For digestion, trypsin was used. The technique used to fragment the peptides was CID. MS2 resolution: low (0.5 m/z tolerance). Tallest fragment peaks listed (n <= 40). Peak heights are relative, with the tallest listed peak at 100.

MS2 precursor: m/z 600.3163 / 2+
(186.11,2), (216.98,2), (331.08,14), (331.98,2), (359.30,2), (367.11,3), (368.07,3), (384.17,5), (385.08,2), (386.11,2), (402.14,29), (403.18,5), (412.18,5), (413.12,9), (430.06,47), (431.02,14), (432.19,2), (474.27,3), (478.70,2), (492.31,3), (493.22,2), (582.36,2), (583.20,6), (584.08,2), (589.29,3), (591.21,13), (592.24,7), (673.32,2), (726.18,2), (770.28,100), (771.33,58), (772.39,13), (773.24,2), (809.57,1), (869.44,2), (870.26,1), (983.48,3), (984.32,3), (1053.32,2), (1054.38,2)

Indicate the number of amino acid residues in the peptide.
It has 11 residues.

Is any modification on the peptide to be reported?
Nope.

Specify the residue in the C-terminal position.
Lysine, K.

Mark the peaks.
mz,ion
359.30,y3 +IVK
474.27,y4 +D
673.32,y6 +AQ
770.28,y7 +P
869.44,y8 +V
983.48,y9 +N
492.31,y9^2
216.98,b2 +TD
331.08,b3 +N
430.06,b4 +V
1053.32,b10
412.18,b4-H2O
413.12,b4-NH3
402.14,a4
591.21,p-H2O^2
431.02,b4 M+1
771.33,y7 M+1
870.26,y8 M+1

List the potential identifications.
* TDNVPAQDIVK | 99%

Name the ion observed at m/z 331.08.
The m/z 331.08 peak is b3, meaning the first 3 residues (TDN), charge 1+.

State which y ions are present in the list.
y3, y4, y6, y7, y8 and y9.

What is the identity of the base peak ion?
Ion: y7. m/z: 770.28. Corresponds to the last 7 residues (PAQDIVK), charge 1+.

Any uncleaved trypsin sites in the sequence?
No.